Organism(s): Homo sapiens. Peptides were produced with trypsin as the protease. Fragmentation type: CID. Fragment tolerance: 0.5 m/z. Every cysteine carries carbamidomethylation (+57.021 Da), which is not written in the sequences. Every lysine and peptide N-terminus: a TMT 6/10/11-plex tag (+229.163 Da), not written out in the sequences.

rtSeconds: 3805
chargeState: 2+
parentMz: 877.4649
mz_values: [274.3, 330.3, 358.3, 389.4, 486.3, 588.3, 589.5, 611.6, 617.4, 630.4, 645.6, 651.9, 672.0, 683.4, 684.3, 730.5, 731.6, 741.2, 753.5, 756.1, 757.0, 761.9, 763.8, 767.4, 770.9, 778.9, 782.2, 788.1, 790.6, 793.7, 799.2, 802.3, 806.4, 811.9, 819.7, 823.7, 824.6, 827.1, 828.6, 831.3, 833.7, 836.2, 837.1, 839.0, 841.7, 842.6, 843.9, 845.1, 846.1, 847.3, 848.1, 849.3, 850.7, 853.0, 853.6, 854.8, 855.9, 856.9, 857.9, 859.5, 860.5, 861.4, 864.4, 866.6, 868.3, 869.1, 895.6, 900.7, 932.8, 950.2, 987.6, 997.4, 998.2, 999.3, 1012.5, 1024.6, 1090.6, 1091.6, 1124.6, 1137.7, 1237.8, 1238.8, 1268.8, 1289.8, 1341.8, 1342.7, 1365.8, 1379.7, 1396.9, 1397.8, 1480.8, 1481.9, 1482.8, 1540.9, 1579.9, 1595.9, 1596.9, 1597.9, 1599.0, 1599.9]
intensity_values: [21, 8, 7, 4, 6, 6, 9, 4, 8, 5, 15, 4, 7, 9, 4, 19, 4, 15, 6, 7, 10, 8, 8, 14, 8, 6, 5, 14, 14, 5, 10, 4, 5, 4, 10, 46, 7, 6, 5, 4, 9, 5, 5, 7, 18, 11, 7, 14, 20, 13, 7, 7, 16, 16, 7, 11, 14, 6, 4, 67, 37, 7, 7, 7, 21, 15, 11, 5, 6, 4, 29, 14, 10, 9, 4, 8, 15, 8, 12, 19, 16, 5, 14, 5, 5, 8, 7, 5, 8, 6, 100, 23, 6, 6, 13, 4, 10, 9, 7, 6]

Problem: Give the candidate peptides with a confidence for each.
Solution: QQMLEQHLQDVR
Estimated confidence: 99%

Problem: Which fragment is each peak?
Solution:
| m/z | ion |
|---|---|
| 274.3 | y(2) |
| 330.3 | a(1) |
| 358.3 | b(1) |
| 389.4 | y(3) |
| 486.3 | b(2) |
| 589.5 | a(3) |
| 617.4 | b(3) |
| 630.4 | y(5) |
| 730.5 | b(4) |
| 731.6 | b(4) M+1 |
| 741.2 | b(10)++ |
| 767.4 | y(6) |
| 790.6 | b(11)++ |
| 859.5 | b(5) |
| 860.5 | b(5) M+1 |
| 895.6 | y(7) |
| 987.6 | b(6) |
| 1024.6 | y(8) |
| 1124.6 | b(7) |
| 1137.7 | y(9) |
| 1237.8 | b(8) |
| 1238.8 | b(8) M+1 |
| 1268.8 | y(10) |
| 1365.8 | b(9) |
| 1379.7 | y(11)-NH3 |
| 1396.9 | y(11) |
| 1397.8 | y(11) M+1 |
| 1480.8 | b(10) |
| 1481.9 | b(10) M+1 |
| 1579.9 | b(11) |